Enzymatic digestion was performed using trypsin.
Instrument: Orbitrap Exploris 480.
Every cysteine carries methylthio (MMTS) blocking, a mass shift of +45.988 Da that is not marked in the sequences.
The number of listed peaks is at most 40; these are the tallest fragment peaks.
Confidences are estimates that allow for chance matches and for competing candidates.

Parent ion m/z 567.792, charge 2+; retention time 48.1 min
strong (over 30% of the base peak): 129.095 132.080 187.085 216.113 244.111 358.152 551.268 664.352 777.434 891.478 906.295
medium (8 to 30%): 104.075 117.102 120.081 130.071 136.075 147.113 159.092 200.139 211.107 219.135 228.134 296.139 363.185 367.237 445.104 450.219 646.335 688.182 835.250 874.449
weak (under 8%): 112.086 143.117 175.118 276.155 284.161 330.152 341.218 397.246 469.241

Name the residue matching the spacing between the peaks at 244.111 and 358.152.
Difference 114.041, in line with asparagine (N) (residue mass 114.043).

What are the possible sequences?
GWNILTSSEK (prob. 0.99)

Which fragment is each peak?
147.113 → y1+
159.092 → immonium W
200.139 → int(NI-CO)
216.113 → a2+
228.134 → int(NI)
244.111 → b2+
276.155 → y2+
330.152 → a3+
341.218 → int(NIL)
358.152 → b3+
363.185 → y3+
450.219 → y4+
551.268 → y5+
646.335 → y6-H2O+
664.352 → y6+
777.434 → y7+
874.449 → y8-NH3+
891.478 → y8+

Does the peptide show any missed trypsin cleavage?
No missed cleavages.

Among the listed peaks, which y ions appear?
y1, y2, y3, y4, y5, y6, y7 and y8.

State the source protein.
NADH-ubiquinone oxidoreductase 75 kDa subunit, mitochondrial (EOD39_1429, A0A444UCF0, Acipenser ruthenus), residues 105 to 114 (other genes whose proteins hold it: 2).